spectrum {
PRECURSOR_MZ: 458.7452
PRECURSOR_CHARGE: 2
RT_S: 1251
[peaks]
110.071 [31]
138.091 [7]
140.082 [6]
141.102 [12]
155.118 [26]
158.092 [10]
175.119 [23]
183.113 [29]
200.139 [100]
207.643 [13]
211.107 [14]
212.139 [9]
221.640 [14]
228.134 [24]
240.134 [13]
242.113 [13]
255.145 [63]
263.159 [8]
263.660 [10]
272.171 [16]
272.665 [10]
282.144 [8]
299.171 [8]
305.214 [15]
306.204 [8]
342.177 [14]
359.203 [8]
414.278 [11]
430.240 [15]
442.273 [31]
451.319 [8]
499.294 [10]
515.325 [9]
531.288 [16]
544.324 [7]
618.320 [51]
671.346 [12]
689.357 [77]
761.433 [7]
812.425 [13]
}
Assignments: y1 (175.119) | y2 (272.171) | y3 (359.203) | y4 (430.240) | y5 (531.288) | y6 (618.320) | y7 (689.357) | b2 (228.134) | b3 (299.171) | y1-NH3 (158.092) | y2-NH3 (255.145) | y3-NH3 (342.177) | y7-H2O (671.346) | b2-NH3 (211.107) | b3-NH3 (282.144) | a2 (200.139)
Peptide: NLASTASPR
Match probability: 0.99
Modified residues: none; Chemical formula: C37H65N13O14; Monoisotopic mass: 915.4774 Da; Share of listed intensity explained: 59%; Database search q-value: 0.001; From protein: CTTNBP2 N-terminal-like protein (Cttnbp2nl, Q99LJ0); Residues whose order the peaks leave open: N1-L2

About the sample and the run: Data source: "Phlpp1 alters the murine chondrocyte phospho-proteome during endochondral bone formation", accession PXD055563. The sample analysed here came from Mus musculus. Recorded for this sample: material: chondrocytes; extract: total protein (unenriched); fraction: 02. The digesting enzyme was trypsin. The peptides were measured on Orbitrap Fusion Lumos.